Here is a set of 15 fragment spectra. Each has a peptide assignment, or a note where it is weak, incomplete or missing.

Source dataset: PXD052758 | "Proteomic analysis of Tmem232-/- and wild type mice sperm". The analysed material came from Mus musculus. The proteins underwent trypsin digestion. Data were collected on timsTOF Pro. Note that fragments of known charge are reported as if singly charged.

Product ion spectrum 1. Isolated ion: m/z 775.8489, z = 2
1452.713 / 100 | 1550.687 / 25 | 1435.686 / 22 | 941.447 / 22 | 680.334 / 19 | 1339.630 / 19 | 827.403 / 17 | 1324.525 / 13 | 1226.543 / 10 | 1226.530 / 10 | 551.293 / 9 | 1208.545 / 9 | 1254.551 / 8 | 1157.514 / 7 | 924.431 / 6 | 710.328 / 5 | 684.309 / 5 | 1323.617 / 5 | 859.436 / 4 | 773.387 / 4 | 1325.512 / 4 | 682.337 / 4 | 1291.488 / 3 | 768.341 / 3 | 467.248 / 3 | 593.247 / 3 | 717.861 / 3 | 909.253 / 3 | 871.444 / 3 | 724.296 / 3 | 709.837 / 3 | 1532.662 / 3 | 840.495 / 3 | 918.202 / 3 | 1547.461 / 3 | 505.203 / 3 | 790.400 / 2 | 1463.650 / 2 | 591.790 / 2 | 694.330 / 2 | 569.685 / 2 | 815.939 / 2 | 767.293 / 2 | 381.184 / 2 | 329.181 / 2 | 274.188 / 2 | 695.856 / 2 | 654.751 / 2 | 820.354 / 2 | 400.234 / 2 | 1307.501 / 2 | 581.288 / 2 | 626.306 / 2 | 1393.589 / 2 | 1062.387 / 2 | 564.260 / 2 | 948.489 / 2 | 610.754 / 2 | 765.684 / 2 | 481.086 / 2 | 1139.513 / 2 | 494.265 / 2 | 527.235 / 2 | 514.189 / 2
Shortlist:
* LIS[+79.9663]SENFENYVR (prob. 90%)
* LISS[+79.9663]ENFENYVR (prob. 10%)
Too few site-determining ions to place the modification firmly.
Modifications: phosphorylation on S3 | Stretches of unproven order: S4-E5, N9-Y10, V11-R12
Assigned peaks under the best match: 274.188 y2+, 505.203 NFEN internal, 527.235 y8-NH3++, 551.293 y4+, 626.306 b6-H3PO4+, 680.334 y5+, 724.296 b6+, 773.387 b7-H3PO4+, 827.403 y6+, 924.431 y7-NH3+, 941.447 y7+, 1139.513 y9-H2O+, 1157.514 y9+, 1226.543 y10-H3PO4+, 1307.501 y10-NH3+, 1324.525 y10+, 1339.630 y11-H3PO4+, 1550.687 precursor+

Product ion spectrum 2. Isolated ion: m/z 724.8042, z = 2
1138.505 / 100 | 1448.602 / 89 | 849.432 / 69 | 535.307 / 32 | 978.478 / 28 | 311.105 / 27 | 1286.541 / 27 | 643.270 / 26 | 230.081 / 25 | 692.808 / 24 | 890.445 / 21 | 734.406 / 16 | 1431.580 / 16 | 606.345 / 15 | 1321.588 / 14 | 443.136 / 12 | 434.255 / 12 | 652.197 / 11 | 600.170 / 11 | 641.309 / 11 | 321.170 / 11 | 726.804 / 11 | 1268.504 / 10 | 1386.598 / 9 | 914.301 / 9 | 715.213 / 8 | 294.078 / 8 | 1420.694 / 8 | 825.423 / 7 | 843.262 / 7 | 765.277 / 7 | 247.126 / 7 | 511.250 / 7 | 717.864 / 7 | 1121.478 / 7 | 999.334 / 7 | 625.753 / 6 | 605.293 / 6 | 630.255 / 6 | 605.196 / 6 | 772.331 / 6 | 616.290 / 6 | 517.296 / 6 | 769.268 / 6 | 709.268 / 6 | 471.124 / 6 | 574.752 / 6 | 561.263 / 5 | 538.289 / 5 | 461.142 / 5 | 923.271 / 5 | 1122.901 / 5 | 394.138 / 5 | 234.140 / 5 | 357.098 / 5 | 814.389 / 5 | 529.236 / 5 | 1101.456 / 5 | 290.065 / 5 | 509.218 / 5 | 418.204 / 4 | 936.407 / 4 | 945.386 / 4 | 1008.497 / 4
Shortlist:
* YM[+15.9949]C[+57.0215]EN[+0.9840]QATISSK (prob. 99%)
Modifications: oxidation on M2, carbamidomethylation on C3 and deamidation on N5 | Stretches of unproven order: I9-K12
Assigned peaks: 311.105 b2+, 434.255 y4+, 443.136 a3+, 517.296 y5-H2O+, 535.307 y5+, 600.170 b4+, 606.345 y6+, 643.270 y11++, 692.808 precursor-CH4SO++, 715.213 b5+, 734.406 y7+, 843.262 b6+, 849.432 y8+, 914.301 b7+, 978.478 y9+, 1121.478 y10-NH3+, 1138.505 y10+, 1268.504 y11-NH3+, 1448.602 precursor+

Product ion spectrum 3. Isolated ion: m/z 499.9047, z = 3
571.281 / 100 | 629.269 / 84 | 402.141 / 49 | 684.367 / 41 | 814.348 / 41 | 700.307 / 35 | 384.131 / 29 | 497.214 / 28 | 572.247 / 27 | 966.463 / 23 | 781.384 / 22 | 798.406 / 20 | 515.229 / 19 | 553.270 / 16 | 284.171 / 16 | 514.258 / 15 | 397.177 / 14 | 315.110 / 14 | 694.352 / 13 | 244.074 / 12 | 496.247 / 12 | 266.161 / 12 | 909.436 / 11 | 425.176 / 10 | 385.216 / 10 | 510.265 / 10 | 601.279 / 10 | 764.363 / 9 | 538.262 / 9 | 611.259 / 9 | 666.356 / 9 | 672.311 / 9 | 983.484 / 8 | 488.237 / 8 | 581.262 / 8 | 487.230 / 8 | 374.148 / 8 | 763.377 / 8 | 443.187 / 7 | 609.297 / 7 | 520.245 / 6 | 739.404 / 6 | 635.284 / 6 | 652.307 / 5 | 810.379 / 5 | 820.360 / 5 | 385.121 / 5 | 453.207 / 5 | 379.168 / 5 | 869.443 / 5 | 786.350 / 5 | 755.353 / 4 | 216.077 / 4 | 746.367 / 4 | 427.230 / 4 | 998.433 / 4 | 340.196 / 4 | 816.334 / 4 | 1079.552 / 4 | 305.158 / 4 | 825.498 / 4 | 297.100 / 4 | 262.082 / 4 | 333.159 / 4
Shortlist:
* C[+57.0215]T[-18.0106]ASLGGANLGETHK (prob. 55%)
* C[+57.0215]TAS[-18.0106]LGGANLGETHK (prob. 30%)
* something unlisted (prob. 15%)
Too few site-determining ions to place the modification firmly.
Assigned peaks under the best match: 216.077 a2+, 244.074 b2+, 266.161 y2-H2O+, 284.171 y2+, 297.100 b3-H2O+, 315.110 b3+, 374.148 a4+, 384.131 b4-H2O+, 385.216 y3+, 402.141 b4+, 425.176 GETH internal, 487.230 a5+, 496.247 y4-H2O+, 497.214 b5-H2O+, 514.258 y4+, 515.229 b5+, 553.270 y5-H2O+, 571.281 y5+, 572.247 b6+, 611.259 b7-H2O+, 629.269 b7+, 666.356 y6-H2O+, 672.311 a8+, 684.367 y6+, 700.307 b8+, 781.384 y7-NH3+, 786.350 a9+, 798.406 y7+, 814.348 b9+, 869.443 y8+, 983.484 y10+, 1079.552 y11-NH3+

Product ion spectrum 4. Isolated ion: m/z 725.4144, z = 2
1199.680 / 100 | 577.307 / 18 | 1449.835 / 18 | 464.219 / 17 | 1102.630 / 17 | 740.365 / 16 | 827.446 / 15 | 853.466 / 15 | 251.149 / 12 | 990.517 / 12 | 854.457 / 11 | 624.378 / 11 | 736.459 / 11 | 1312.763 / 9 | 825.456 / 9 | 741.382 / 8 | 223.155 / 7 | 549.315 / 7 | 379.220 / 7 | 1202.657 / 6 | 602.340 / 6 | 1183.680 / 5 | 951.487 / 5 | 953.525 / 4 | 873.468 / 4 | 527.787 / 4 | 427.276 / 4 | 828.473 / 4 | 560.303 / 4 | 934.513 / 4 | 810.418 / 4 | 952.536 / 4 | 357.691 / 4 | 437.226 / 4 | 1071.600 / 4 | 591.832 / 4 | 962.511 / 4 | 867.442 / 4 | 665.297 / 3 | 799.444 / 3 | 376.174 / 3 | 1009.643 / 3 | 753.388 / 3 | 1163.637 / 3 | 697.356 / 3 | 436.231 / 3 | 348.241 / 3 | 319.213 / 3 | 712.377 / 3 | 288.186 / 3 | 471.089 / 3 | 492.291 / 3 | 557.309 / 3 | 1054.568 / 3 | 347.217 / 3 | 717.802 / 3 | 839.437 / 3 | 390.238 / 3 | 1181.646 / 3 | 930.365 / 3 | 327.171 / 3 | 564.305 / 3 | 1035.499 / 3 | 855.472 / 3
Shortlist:
* HIPTQHLYIVTK (prob. 99%)
Modifications: none | Stretches of unproven order: T4-Q5, I9-V10, T11-K12
Assigned peaks: 223.155 a2+, 251.149 b2+, 357.691 b6++, 390.238 LYI internal, 492.291 y8-H2O++, 549.315 a5+, 577.307 b5+, 591.832 y10-NH3++, 736.459 y6+, 810.418 b7-NH3+, 827.446 b7+, 990.517 b8+, 1102.630 y9+, 1181.646 y10-H2O+, 1199.680 y10+, 1202.657 b10+, 1312.763 y11+

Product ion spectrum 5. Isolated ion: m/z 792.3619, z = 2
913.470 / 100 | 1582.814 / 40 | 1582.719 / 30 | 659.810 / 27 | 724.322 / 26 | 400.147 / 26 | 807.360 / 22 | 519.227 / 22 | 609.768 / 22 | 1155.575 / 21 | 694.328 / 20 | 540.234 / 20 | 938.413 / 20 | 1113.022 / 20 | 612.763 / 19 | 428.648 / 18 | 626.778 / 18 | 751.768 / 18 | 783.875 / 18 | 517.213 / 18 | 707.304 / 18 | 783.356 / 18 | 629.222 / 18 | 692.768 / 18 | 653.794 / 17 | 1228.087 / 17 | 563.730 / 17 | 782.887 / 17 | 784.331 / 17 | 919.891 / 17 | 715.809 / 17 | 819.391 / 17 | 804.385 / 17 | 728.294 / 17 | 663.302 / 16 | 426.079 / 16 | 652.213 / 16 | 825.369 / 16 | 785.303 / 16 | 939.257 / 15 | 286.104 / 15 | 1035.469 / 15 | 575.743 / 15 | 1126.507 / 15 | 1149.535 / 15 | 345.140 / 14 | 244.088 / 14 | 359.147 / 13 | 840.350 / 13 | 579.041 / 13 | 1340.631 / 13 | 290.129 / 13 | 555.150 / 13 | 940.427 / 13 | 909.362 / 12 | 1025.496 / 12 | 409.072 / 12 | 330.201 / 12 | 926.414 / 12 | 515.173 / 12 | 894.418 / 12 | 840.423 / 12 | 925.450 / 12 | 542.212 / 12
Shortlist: unidentified

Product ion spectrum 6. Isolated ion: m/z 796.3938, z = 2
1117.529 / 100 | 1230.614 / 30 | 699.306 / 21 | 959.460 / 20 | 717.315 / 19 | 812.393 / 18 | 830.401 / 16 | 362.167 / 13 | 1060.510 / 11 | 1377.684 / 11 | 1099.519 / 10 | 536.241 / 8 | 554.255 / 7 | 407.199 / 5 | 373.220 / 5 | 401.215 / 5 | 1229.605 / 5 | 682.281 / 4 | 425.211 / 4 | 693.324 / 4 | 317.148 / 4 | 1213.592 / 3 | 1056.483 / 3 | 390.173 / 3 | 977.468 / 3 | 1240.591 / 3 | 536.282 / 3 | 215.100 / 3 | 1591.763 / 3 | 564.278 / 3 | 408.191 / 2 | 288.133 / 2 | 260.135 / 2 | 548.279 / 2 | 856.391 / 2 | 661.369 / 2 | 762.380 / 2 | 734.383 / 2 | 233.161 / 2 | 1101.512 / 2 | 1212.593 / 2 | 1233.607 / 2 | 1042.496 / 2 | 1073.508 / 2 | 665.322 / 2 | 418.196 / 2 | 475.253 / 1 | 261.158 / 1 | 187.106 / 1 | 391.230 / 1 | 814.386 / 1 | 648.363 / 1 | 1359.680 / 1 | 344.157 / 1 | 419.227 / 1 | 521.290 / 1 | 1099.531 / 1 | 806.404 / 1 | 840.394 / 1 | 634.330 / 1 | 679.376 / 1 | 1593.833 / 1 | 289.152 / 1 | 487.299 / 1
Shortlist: not identified

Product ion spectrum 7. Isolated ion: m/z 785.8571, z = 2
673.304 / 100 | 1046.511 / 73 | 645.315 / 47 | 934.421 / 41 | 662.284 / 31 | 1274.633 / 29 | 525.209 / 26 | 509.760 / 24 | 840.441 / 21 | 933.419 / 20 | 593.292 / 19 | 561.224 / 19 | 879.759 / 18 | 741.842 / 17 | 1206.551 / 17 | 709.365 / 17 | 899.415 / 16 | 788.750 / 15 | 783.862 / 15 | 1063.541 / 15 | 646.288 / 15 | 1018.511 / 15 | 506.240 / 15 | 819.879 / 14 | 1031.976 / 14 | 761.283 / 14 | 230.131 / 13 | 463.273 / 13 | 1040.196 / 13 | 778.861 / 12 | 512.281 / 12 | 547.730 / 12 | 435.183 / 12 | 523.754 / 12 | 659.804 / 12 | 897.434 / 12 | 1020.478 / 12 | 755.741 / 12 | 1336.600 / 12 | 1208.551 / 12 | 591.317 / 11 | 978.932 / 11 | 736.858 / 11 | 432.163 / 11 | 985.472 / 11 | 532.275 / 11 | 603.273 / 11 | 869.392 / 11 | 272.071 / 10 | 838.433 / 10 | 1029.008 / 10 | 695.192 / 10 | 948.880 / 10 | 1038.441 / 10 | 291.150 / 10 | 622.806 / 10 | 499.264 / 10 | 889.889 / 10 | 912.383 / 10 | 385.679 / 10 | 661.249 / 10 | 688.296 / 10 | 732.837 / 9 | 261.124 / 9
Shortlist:
* C[+57.0215]RDQLPYIC[+57.0215]QFA (prob. 99%)
Modifications: carbamidomethylation on C1 and carbamidomethylation on C9 | Stretches of unproven order: C1-D3, Q4-L5, C9-A12
Assigned peaks: 385.679 b6++, 432.163 b3+, 523.754 b8++, 525.209 y4+, 673.304 b5+, 933.419 b7+, 1018.511 a8+, 1046.511 b8+

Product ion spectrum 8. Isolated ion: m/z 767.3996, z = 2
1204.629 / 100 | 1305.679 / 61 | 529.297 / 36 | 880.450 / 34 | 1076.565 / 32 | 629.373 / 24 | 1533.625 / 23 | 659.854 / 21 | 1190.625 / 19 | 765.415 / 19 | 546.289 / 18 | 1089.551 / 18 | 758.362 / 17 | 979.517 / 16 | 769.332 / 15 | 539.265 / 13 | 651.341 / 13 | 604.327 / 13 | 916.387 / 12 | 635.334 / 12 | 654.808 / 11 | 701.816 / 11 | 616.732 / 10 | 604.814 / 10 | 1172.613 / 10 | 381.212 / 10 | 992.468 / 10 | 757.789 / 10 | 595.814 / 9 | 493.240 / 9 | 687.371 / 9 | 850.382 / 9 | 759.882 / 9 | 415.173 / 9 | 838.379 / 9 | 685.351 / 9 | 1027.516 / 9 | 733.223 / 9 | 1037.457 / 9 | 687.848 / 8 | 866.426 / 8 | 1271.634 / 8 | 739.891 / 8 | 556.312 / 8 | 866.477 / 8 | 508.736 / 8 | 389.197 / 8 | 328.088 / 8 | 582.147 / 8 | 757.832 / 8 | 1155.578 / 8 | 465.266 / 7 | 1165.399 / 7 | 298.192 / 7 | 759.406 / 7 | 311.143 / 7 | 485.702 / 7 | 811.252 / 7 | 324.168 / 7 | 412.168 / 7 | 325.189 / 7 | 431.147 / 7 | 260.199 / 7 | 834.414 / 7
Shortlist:
* IDTPQVDVHGPDLK (prob. 99%)
Modifications: none | Stretches of unproven order: I1-D2, P4-Q5, D7-H9, G10-D12, L13-K14
Assigned peaks: 260.199 y2+, 529.297 y5+, 880.450 y8+, 979.517 y9+, 1204.629 y11+, 1305.679 y12+

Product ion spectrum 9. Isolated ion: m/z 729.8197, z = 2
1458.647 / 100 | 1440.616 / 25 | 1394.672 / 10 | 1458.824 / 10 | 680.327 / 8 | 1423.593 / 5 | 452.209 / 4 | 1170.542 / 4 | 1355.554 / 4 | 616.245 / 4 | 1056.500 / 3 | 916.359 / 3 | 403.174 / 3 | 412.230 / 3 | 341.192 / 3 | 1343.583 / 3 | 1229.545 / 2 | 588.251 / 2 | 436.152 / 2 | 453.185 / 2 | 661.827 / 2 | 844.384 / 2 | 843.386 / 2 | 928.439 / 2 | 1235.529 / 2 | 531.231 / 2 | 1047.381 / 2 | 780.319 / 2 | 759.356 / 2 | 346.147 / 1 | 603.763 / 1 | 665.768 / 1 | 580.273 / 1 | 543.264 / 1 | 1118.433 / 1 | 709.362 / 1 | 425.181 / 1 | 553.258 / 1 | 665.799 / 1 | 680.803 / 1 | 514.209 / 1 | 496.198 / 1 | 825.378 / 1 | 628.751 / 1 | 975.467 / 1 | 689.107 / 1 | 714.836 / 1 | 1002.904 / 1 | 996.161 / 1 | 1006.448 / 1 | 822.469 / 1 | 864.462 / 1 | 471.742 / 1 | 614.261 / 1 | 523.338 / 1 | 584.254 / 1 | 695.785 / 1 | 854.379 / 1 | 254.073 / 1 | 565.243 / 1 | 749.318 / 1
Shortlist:
* NNSHYYHMAHGK (prob. 90%)
Modifications: none | Stretches of unproven order: N1-H4, H10-K12
Assigned peaks: 341.192 y3+, 412.230 y4+, 436.152 b4-NH3+, 453.185 b4+, 543.264 y5+, 588.251 a5+, 616.245 b5+, 680.327 y6+, 843.386 y7+, 844.384 y7+ iso1, 916.359 b7+, 1006.448 y8+, 1118.433 b9+

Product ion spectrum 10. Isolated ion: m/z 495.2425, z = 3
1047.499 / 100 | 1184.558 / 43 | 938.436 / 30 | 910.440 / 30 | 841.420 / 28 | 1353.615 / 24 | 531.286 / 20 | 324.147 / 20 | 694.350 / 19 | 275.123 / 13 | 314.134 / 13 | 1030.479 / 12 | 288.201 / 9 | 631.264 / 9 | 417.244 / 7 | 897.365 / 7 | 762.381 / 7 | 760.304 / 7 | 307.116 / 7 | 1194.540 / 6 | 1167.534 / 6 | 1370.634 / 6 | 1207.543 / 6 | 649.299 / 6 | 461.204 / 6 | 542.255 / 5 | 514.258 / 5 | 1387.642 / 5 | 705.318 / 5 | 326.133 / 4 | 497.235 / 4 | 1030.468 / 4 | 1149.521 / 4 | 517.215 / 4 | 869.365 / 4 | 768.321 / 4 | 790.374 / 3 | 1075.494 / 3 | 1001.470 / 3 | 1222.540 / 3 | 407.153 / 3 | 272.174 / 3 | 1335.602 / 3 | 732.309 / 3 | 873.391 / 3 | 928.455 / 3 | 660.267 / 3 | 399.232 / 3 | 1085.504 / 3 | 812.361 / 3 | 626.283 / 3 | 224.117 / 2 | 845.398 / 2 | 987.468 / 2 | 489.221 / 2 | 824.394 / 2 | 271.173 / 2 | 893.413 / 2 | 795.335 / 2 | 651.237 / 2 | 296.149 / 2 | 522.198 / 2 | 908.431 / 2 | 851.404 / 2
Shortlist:
* IWHHS[-18.0106]FYNELR (prob. 90%)
Modifications: dehydration on S5 | Stretches of unproven order: L10-R11
Assigned peaks: 271.173 y2-NH3+, 272.174 a2+, 275.123 HH internal, 288.201 y2+, 296.149 WH-CO internal, 324.147 WH internal, 399.232 y3-H2O+, 407.153 YNE internal, 417.244 y3+, 461.204 WHH internal, 514.258 y4-NH3+, 517.215 HS[-18.0106]FY internal, 531.286 y4+, 694.350 y5+, 762.381 a6+, 790.374 b6+, 824.394 y6-NH3+, 841.420 y6+, 893.413 y7-NH3+, 910.440 y7+, 1030.479 y8-NH3+, 1047.499 y8+, 1167.534 y9-NH3+, 1184.558 y9+, 1353.615 y10-NH3+, 1370.634 y10+

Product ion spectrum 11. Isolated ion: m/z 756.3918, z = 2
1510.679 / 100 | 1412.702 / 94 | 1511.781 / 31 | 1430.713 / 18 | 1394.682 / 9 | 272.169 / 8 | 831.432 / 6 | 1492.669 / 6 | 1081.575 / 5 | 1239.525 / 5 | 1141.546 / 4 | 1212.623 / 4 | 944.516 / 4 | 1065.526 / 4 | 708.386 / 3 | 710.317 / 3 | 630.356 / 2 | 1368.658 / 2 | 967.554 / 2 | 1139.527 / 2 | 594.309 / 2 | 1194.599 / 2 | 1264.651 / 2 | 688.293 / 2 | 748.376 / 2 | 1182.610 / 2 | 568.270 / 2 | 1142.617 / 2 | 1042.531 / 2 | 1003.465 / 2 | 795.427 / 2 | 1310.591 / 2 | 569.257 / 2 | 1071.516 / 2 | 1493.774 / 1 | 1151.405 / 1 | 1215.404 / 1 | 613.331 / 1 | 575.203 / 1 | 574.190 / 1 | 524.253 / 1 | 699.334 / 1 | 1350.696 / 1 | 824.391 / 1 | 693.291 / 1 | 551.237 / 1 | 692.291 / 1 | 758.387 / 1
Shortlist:
* N[+0.9840]TITHISNPGTVTR (prob. 60%)
* something unlisted (prob. 40%)
Assigned peaks: 568.270 b5+, 613.331 y6-NH3+, 630.356 y6+, 831.432 y8+, 944.516 y9+, 1081.575 y10+, 1511.781 precursor+

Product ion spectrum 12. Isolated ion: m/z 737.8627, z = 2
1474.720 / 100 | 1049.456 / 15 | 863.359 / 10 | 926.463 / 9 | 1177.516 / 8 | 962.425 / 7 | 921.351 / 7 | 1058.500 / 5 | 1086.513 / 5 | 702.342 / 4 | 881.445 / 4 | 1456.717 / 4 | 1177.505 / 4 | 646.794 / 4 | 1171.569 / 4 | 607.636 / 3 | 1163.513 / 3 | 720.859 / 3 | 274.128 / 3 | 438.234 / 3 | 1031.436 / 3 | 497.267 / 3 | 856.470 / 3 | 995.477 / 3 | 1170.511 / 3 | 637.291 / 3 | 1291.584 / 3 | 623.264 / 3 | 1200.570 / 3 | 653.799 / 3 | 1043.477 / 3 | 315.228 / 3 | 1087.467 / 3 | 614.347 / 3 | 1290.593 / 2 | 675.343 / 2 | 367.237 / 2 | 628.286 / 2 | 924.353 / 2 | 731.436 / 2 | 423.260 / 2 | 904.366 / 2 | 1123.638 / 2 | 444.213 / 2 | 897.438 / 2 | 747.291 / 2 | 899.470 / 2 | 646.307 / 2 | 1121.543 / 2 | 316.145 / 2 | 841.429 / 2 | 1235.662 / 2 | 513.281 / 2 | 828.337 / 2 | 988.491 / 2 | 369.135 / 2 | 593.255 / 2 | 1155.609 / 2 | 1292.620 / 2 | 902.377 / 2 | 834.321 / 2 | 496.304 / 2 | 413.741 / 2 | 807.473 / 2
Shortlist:
* AILQSVYEC[+57.0215]IEK plus a sodium ion in place of a proton (+21.982 Da), site not determined (prob. 90%)
Assigned peaks: 637.291 y10-NH3++, 702.342 y11++, 863.359 y6+, 926.463 b8+, 962.425 y7+, 1031.436 y8-H2O+, 1049.456 y8+, 1177.516 y9+, 1290.593 y10+, 1474.720 precursor+

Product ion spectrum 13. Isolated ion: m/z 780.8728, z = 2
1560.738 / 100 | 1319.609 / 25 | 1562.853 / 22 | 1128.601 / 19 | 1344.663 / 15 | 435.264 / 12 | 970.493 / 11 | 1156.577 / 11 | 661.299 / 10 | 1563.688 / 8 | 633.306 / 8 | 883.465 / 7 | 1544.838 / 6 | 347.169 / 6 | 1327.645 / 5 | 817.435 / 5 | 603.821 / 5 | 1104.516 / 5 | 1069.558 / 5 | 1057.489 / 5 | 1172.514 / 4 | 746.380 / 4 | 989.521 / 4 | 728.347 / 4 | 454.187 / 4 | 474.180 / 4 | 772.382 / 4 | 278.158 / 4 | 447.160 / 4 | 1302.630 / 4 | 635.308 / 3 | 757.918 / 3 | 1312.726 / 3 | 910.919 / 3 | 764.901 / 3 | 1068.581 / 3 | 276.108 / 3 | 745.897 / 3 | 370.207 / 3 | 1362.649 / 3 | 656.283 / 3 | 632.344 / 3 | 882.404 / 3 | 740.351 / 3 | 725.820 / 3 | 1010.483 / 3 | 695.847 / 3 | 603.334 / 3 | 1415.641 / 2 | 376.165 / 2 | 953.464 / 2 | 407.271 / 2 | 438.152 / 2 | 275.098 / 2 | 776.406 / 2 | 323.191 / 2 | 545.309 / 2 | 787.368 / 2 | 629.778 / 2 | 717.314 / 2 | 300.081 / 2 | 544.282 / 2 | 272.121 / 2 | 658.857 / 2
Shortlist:
* SETSSVSHIEDLEK (prob. 99%)
Modifications: none | Stretches of unproven order: S1-E2, T3-S4, L12-K14
Assigned peaks: 474.180 b5-H2O+, 633.306 y5+, 728.347 y13-H2O++, 746.380 y6+, 883.465 y7+, 953.464 y8-NH3+, 970.493 y8+, 1057.489 b10+, 1069.558 y9+, 1156.577 y10+, 1172.514 b11+, 1327.645 y12-NH3+, 1344.663 y12+, 1560.738 precursor+

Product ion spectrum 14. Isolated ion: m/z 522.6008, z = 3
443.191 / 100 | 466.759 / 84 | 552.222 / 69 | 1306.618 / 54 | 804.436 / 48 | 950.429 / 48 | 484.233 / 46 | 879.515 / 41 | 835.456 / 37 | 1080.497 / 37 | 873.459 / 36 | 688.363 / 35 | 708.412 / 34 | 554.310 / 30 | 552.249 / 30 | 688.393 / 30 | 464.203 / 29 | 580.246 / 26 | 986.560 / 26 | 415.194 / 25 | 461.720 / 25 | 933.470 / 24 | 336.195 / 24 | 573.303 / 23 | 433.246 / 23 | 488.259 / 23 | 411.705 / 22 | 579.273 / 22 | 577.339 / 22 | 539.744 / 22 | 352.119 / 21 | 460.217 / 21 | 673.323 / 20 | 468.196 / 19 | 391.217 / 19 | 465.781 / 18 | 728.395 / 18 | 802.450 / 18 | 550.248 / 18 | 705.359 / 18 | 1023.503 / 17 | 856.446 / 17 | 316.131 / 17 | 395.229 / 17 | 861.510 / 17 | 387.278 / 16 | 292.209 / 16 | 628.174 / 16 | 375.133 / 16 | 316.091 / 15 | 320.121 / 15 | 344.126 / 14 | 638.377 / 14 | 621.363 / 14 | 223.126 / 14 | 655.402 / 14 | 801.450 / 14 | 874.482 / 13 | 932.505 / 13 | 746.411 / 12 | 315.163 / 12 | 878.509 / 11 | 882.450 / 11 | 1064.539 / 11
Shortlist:
* M[+15.9949]D[-18.0106]VVHLQEQLDLK (prob. 85%)
* something unlisted (prob. 15%)
Modifications: oxidation on M1 and dehydration on D2 | Stretches of unproven order: M1-V3, Q7-E8, L10-D11, L12-K13
Assigned peaks: 316.131 a3+, 344.126 b3+, 415.194 a4+, 443.191 b4+, 539.744 b9++, 580.246 b5+, 728.395 y6-NH3+, 856.446 y7-NH3+, 873.459 y7+, 950.429 b8+, 986.560 y8+, 1306.618 b11+

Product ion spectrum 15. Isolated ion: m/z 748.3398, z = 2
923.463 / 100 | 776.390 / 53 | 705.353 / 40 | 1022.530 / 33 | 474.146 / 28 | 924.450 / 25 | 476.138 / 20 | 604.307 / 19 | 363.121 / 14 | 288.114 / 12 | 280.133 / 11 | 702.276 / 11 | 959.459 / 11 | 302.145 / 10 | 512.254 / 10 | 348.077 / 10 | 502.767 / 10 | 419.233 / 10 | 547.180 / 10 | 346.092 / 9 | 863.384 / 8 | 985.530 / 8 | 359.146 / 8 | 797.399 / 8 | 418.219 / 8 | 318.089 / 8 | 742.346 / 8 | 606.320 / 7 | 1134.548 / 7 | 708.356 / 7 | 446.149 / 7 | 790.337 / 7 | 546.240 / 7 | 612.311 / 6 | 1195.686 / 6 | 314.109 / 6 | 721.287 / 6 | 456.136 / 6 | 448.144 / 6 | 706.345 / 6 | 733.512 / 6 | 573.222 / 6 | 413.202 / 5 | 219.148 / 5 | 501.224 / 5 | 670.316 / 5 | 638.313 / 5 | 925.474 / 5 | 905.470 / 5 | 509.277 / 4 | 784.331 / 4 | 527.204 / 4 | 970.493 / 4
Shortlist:
* C[+39.9949]MAQVFATGEVSGR (prob. 40%)
* something unlisted (prob. 60%)
Assigned peaks: 302.145 y3-NH3+, 318.089 a3+, 346.092 b3+, 419.233 VFAT internal, 456.136 b4-H2O+, 474.146 b4+, 502.767 y10-H2O++, 573.222 b5+, 604.307 y6+, 702.276 b6-H2O+, 705.353 y7+, 776.390 y8+, 923.463 y9+, 1022.530 y10+